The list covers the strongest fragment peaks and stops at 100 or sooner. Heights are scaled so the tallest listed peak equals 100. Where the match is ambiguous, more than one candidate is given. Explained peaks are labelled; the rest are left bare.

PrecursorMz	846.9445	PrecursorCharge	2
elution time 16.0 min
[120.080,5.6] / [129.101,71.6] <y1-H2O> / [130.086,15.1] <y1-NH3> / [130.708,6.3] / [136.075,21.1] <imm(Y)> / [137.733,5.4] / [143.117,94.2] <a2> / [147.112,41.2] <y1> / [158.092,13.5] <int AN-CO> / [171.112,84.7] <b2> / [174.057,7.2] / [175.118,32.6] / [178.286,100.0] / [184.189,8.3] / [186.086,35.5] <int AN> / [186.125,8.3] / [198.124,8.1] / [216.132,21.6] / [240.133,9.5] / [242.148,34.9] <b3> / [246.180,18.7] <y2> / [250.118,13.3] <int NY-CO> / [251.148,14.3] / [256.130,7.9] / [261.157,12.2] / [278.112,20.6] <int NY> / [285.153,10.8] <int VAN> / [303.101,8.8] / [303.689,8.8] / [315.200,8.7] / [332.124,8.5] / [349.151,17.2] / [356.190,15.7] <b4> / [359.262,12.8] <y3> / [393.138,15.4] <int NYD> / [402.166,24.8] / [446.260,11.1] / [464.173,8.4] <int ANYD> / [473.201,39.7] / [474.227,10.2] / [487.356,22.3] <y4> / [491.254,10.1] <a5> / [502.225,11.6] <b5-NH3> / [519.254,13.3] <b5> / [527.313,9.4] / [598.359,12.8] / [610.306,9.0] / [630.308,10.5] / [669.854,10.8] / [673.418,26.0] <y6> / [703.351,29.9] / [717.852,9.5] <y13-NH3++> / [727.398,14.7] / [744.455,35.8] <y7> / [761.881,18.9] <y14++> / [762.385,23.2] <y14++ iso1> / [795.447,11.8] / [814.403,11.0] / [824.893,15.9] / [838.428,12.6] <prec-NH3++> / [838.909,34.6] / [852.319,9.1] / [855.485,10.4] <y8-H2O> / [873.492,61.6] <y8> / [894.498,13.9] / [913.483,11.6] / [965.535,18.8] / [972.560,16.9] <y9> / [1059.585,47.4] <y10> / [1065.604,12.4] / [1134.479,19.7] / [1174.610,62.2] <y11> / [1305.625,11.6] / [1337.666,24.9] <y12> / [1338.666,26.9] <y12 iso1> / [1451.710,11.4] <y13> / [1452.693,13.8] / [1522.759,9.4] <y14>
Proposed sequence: AVANYDSVEAGEKLVK (very strong, 99%)
PTMs: none
Theoretical neutral mass: 1691.8730 Da
Precursor error: +0.8 ppm
Share of listed intensity explained: 60%
Protein match: Peroxisomal multifunctional enzyme type 2 (Hsd17b4, P51660)
Residues: 69-84
Species: Mus musculus
Neutral mass: 1691.874 Da

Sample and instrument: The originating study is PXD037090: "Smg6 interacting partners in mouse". The sample material stems from Mus musculus. Adult mouse testis lysate in nondenaturing buffer; IP with anti-SMG6, anti-SMG7 or rabbit IgG on Dynabeads Protein G; washed; nanoLC (C18, 30 min gradient) Orbitrap MS with HCD data-dependent acquisition. Conditions of this sample: material: chromatoid body from testis; genotype: control (Smg6 floxed, Ngn3-Cre negative); extract: DDX4 immunoprecipitation (chromatoid body isolation). The peptides come from proteins digested with trypsin. Fragmentation was carried out by HCD, with LTQ Orbitrap Elite as the instrument.